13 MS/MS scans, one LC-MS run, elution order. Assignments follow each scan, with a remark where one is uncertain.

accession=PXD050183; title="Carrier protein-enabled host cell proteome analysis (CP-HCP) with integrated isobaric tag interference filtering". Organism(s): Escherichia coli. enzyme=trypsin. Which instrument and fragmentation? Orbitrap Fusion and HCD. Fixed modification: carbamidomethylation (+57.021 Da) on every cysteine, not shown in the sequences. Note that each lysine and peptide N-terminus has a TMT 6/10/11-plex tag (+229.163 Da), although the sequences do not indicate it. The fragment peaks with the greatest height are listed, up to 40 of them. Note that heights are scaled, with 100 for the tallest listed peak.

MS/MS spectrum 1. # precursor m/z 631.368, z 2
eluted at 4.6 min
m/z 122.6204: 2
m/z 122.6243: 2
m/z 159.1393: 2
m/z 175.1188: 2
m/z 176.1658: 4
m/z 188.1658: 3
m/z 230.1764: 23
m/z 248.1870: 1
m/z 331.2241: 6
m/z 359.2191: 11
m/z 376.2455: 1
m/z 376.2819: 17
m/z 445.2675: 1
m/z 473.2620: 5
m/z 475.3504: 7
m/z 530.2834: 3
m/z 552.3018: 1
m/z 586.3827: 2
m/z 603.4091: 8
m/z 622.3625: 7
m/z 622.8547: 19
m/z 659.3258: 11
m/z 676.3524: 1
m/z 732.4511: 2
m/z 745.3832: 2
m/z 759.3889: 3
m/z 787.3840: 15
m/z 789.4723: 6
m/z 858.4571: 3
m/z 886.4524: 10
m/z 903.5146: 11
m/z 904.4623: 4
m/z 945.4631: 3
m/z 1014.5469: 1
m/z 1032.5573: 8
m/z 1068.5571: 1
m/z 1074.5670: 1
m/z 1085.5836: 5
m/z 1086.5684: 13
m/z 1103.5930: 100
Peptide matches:
  ENGEQVK (confidence 0.99)
Measured neutral mass: 1260.721 Da
Matched peaks:
m/z 376.2819: y(1)+ +K
m/z 475.3504: y(2)+ +V
m/z 603.4091: y(3)+ +Q
m/z 732.4511: y(4)+ +E
m/z 789.4723: y(5)+ +G
m/z 903.5146: y(6)+ +N
m/z 359.2191: b(1)+ +E
m/z 473.2620: b(2)+ +N
m/z 530.2834: b(3)+ +G
m/z 659.3258: b(4)+ +E
m/z 787.3840: b(5)+ +Q
m/z 886.4524: b(6)+ +V
m/z 586.3827: y(3)-NH3+
m/z 331.2241: a(1)+
m/z 445.2675: a(2)+
m/z 759.3889: a(5)+
m/z 858.4571: a(6)+
m/z 622.3625: precursor-H2O++
m/z 622.8547: precursor-NH3++

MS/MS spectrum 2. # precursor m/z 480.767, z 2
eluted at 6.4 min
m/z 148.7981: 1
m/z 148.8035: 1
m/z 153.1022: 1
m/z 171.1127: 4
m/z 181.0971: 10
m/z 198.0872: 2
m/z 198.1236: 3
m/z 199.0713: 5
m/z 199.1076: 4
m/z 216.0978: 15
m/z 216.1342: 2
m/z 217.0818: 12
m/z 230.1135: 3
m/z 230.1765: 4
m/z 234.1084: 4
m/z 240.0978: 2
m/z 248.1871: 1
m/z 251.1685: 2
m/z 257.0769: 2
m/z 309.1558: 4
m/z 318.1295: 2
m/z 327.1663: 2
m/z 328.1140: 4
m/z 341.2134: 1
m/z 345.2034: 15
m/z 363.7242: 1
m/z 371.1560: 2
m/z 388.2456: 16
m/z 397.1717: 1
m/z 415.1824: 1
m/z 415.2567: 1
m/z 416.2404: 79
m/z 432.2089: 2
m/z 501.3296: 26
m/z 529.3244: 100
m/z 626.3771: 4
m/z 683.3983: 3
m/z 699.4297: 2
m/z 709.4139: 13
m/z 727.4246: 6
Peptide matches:
  DAIPTQS (confidence 0.90)
Measured neutral mass: 959.519 Da
Matched peaks:
m/z 234.1084: y(2)+ +QS
m/z 432.2089: y(4)+ +PT
m/z 345.2034: b(1)+ +D
m/z 416.2404: b(2)+ +A
m/z 529.3244: b(3)+ +I
m/z 626.3771: b(4)+ +P
m/z 727.4246: b(5)+ +T
m/z 216.0978: y(2)-H2O+
m/z 217.0818: y(2)-NH3+
m/z 318.1295: y(3)-NH3+
m/z 415.1824: y(4)-NH3+
m/z 709.4139: b(5)-H2O+
m/z 388.2456: a(2)+
m/z 501.3296: a(3)+
m/z 699.4297: a(5)+
m/z 171.1127: int(PT-CO)
m/z 181.0971: int(PT-H2O)
m/z 199.1076: int(PT)
m/z 230.1135: int(TQ)

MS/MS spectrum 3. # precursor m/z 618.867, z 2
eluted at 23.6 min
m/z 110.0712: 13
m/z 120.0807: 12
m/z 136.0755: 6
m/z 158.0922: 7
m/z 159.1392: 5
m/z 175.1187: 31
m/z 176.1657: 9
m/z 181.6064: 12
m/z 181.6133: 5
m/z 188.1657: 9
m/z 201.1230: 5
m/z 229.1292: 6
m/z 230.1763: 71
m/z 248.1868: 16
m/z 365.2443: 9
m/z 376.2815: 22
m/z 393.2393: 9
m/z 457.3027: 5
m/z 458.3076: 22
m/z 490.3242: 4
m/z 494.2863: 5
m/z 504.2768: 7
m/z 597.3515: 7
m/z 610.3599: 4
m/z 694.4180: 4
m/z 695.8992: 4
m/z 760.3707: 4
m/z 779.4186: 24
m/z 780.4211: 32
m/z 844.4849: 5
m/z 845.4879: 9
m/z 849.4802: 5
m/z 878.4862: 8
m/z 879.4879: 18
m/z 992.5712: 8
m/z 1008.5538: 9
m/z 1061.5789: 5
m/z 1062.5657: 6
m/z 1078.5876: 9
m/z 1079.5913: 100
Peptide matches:
  YTIGDVIAR (confidence 0.99)
Measured neutral mass: 1235.719 Da
Matched peaks:
m/z 175.1187: y(1)+ +R
m/z 458.3076: y(4)+ +VIA
m/z 844.4849: y(8)+
m/z 393.2393: b(1)+ +Y
m/z 494.2863: b(2)+ +T
m/z 779.4186: b(5)+ +IGD
m/z 878.4862: b(6)+ +V
m/z 158.0922: y(1)-NH3+
m/z 229.1292: y(2)-NH3+
m/z 365.2443: a(1)+
m/z 610.3599: precursor-NH3++
m/z 136.0755: imm. Y

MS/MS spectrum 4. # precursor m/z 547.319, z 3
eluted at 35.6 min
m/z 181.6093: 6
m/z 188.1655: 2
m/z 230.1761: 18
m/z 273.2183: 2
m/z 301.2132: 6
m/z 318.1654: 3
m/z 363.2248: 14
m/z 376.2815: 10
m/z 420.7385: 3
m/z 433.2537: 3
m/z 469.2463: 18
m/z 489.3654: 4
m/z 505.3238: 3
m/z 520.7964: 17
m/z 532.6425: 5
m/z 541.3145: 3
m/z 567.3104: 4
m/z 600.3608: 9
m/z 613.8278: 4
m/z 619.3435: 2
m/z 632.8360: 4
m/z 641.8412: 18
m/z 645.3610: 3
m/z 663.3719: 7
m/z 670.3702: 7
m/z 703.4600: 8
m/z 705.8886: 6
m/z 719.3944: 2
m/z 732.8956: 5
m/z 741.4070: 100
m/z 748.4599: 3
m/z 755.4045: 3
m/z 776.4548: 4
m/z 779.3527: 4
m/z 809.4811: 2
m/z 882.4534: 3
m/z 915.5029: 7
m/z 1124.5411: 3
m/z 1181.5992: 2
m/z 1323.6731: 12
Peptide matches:
  AIGEVTDVVEK with a sodium ion in place of a proton (+21.982 Da); the site is not settled (confidence 0.90)
Measured neutral mass: 1638.935 Da
Matched peaks:
m/z 376.2815: y(1)+ +K
m/z 505.3238: y(2)+ +E
m/z 703.4600: y(4)+ +VV
m/z 420.7385: y(5)++ +D[+21.9819]
m/z 520.7964: y(7)++ +VT
m/z 613.8278: y(9)++ +GE
m/z 670.3702: y(10)++ +I
m/z 301.2132: b(1)+ +A
m/z 600.3608: b(4)+ +IGE
m/z 273.2183: a(1)+
m/z 541.3145: precursor-H2O+++

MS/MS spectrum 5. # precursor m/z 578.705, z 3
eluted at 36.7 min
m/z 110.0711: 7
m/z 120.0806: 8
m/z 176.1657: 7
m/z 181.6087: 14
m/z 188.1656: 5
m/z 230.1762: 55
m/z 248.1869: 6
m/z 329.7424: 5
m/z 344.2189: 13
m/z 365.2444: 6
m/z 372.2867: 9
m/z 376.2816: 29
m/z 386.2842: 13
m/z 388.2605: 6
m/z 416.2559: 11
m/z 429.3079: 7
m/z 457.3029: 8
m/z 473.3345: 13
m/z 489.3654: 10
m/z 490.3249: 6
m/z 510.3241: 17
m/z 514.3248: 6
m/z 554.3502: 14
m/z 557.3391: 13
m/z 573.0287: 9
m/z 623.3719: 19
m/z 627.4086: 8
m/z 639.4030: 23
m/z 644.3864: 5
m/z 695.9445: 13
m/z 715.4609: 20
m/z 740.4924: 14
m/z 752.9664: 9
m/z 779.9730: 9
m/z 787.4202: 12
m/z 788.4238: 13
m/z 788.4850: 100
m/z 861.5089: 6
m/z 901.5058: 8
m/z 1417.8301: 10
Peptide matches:
  KALPFIDNK with an M+1 precursor (confidence 0.30)
Measured neutral mass: 1733.093 Da (M+1 peak)
Matched peaks:
m/z 376.2816: y(1)+ +K
m/z 490.3249: y(2)+ +N
m/z 329.7424: b(2)++ +KA
m/z 386.2842: b(3)++ +L
m/z 120.0806: imm. F

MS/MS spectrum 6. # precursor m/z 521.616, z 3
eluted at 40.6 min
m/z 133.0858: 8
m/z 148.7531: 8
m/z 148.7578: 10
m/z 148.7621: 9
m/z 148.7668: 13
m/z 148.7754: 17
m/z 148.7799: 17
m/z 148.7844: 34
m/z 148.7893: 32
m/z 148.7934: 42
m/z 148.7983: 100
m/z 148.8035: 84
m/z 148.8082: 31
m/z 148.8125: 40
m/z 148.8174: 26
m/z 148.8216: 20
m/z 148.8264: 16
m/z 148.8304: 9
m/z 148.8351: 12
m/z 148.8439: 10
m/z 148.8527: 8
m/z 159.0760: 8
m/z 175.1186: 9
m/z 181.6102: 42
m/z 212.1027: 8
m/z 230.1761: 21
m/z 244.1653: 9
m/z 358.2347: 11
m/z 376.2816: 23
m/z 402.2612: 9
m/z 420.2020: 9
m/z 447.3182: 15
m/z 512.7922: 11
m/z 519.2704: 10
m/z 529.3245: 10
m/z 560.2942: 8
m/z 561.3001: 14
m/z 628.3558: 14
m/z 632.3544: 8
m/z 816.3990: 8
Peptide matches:
  TAPEMTALVGGMR (confidence 0.90)
Measured neutral mass: 1561.826 Da
Matched peaks:
m/z 175.1186: y(1)+ +R
m/z 420.2020: y(4)+ +GGM
m/z 519.2704: y(5)+ +V
m/z 632.3544: y(6)+ +L
m/z 628.3558: b(4)+

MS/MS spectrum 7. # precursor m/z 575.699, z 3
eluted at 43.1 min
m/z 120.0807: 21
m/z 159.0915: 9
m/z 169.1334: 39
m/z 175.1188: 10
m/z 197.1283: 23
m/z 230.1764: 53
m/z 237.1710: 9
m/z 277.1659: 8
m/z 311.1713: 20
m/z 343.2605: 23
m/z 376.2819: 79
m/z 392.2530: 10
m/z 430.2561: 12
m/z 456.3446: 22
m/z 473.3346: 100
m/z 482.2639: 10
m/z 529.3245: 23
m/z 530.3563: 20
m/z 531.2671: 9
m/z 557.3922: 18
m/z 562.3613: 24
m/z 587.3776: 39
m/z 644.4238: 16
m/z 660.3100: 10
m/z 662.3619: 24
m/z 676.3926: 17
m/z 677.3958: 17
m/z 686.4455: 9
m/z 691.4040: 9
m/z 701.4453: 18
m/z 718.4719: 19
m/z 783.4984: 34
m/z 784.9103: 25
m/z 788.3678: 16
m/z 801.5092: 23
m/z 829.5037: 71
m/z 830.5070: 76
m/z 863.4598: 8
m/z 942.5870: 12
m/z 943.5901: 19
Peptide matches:
  IITSGQIPVNPK (confidence 0.99)
Measured neutral mass: 1724.075 Da
Matched peaks:
m/z 376.2819: y(1)+ +K
m/z 473.3346: y(2)+ +P
m/z 237.1710: y(2)++
m/z 587.3776: y(3)+ +N
m/z 686.4455: y(4)+ +V
m/z 783.4984: y(5)+ +P
m/z 392.2530: y(5)++
m/z 343.2605: b(1)+ +I
m/z 456.3446: b(2)+ +I
m/z 557.3922: b(3)+ +T
m/z 644.4238: b(4)+ +S
m/z 701.4453: b(5)+ +G
m/z 829.5037: b(6)+ +Q
m/z 942.5870: b(7)+ +I
m/z 801.5092: a(6)+
m/z 169.1334: int(PV-CO)
m/z 197.1283: int(PV)

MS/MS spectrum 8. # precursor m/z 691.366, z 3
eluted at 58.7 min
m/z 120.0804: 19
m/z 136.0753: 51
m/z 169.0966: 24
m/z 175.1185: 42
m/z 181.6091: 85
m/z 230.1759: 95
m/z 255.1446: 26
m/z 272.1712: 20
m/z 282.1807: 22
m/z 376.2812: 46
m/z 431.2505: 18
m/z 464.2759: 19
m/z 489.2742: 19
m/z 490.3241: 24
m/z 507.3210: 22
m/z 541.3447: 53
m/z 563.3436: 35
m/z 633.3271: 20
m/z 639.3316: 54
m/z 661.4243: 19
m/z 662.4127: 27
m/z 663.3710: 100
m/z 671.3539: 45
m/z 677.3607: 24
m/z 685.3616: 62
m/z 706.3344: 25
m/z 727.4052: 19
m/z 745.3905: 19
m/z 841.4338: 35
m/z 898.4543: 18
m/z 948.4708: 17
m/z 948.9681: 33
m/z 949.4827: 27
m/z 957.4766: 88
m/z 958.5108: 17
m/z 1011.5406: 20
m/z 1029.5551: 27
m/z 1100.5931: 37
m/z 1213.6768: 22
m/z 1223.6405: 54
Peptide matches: unidentified
Measured neutral mass: 2071.076 Da

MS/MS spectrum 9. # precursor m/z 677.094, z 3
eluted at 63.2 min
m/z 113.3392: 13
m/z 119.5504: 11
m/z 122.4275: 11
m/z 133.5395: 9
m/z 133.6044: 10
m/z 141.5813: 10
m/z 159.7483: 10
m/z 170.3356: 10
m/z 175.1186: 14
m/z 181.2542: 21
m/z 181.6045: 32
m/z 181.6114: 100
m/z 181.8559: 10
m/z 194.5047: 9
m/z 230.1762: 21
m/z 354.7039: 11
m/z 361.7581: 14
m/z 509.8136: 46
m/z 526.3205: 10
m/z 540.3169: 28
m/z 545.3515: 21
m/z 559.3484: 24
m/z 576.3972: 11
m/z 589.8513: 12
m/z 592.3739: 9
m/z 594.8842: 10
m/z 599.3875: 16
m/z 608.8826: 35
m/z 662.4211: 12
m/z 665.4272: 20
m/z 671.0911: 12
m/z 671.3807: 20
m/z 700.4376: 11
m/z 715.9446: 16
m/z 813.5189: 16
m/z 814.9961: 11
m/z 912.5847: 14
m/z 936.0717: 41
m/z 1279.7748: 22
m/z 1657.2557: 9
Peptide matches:
  YKPGNVVLTPTILR (confidence 0.99)
Measured neutral mass: 2028.260 Da
Matched peaks:
m/z 175.1186: y(1)+ +R
m/z 599.3875: y(5)+
m/z 700.4376: y(6)+ +T
m/z 813.5189: y(7)+ +L
m/z 912.5847: y(8)+ +V
m/z 1279.7748: y(12)+
m/z 509.8136: b(5)++
m/z 559.3484: b(6)++ +V
m/z 608.8826: b(7)++ +V
m/z 665.4272: b(8)++ +L
m/z 715.9446: b(9)++ +T
m/z 814.9961: b(11)++ +PT
m/z 671.0911: precursor-H2O+++

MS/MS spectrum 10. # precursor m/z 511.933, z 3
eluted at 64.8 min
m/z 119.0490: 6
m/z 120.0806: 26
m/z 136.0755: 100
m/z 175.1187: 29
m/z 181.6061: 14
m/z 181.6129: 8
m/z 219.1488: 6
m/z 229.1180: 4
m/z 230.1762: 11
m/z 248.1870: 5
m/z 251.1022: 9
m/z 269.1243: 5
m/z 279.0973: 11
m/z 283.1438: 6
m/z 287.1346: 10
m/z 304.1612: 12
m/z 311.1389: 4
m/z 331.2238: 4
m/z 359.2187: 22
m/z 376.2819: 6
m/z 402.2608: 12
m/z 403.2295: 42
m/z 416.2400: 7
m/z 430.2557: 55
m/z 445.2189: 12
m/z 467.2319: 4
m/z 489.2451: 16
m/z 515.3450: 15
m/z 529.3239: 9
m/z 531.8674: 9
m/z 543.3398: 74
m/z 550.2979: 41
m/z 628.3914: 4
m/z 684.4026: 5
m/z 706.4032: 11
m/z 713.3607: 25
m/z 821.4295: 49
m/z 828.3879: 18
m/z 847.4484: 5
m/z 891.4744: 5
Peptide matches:
  EALYDYFVER (confidence 0.99)
Measured neutral mass: 1532.777 Da
Matched peaks:
m/z 175.1187: y(1)+ +R
m/z 304.1612: y(2)+ +E
m/z 403.2295: y(3)+ +V
m/z 550.2979: y(4)+ +F
m/z 713.3607: y(5)+ +Y
m/z 828.3879: y(6)+ +D
m/z 706.4032: b(4)+
m/z 821.4295: b(5)+ +D
m/z 287.1346: y(2)-NH3+
m/z 229.1180: int(VE)
m/z 251.1022: int(YD-CO)
m/z 279.0973: int(YD)
m/z 283.1438: int(YF-CO)
m/z 311.1389: int(YF)
m/z 120.0806: imm. F
m/z 136.0755: imm. Y

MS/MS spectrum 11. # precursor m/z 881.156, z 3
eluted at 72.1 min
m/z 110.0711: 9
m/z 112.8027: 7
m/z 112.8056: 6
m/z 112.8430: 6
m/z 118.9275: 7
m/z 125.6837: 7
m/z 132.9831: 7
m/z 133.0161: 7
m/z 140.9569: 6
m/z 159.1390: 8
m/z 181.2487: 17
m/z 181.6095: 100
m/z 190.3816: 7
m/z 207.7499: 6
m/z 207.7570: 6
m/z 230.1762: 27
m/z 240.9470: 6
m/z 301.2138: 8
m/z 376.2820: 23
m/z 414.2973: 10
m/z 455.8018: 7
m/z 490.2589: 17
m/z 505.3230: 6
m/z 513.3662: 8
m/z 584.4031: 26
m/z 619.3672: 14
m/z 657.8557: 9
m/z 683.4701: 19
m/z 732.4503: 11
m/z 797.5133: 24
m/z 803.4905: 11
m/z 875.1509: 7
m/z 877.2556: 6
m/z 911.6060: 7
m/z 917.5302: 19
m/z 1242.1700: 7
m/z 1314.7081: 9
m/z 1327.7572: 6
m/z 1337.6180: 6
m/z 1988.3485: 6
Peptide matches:
  ALVAVNLASEEPYHNALNEK with an M+1 precursor (confidence 0.99)
Measured neutral mass: 2640.446 Da (M+1 peak)
Matched peaks:
m/z 376.2820: y(1)+ +K
m/z 505.3230: y(2)+ +E
m/z 619.3672: y(3)+ +N
m/z 732.4503: y(4)+ +L
m/z 803.4905: y(5)+ +A
m/z 917.5302: y(6)+ +N
m/z 1314.7081: y(9)+ +PYH
m/z 657.8557: y(9)++
m/z 301.2138: b(1)+ +A
m/z 414.2973: b(2)+ +L
m/z 513.3662: b(3)+ +V
m/z 584.4031: b(4)+ +A
m/z 683.4701: b(5)+ +V
m/z 797.5133: b(6)+ +N
m/z 875.1509: precursor-NH3+++
m/z 110.0711: imm. H

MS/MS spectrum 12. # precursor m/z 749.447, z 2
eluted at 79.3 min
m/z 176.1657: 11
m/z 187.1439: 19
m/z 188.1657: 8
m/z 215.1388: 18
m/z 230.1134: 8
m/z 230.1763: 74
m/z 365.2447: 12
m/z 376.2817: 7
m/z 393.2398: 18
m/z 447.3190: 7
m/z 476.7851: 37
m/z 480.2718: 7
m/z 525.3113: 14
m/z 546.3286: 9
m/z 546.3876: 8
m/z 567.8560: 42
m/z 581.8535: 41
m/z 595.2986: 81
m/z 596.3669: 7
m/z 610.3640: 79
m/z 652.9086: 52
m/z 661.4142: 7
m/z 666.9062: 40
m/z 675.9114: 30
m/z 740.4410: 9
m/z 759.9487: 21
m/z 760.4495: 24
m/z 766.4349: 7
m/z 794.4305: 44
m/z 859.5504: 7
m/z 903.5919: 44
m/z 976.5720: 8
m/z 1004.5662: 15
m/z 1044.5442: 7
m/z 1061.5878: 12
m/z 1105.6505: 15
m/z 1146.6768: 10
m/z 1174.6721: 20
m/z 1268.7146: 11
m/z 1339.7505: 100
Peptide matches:
  YSDKPLGLF (confidence 0.99)
Measured neutral mass: 1496.879 Da
Matched peaks:
m/z 546.3286: y(5)+
m/z 903.5919: y(6)+ +K
m/z 1105.6505: y(8)+ +SD
m/z 393.2398: b(1)+ +Y
m/z 480.2718: b(2)+ +S
m/z 595.2986: b(3)+ +D
m/z 476.7851: b(4)++ +K
m/z 525.3113: b(5)++ +P
m/z 581.8535: b(6)++ +L
m/z 610.3640: b(7)++ +G
m/z 666.9062: b(8)++ +L
m/z 365.2447: a(1)+
m/z 740.4410: precursor-H2O++

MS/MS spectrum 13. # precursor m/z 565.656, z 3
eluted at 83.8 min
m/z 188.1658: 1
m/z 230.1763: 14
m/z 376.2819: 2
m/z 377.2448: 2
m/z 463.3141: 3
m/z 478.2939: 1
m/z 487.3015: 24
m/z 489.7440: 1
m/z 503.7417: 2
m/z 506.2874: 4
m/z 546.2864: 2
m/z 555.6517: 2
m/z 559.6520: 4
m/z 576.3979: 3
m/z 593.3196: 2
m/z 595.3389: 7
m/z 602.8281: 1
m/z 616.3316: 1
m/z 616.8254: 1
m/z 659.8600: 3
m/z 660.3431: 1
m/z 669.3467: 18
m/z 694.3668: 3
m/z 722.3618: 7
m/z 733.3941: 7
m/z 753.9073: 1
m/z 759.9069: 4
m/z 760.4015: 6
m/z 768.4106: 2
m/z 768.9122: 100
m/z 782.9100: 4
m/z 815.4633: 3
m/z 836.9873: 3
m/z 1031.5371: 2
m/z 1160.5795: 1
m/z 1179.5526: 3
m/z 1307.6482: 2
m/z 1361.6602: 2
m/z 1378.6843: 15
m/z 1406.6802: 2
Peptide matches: no peptide assigned
Measured neutral mass: 1693.946 Da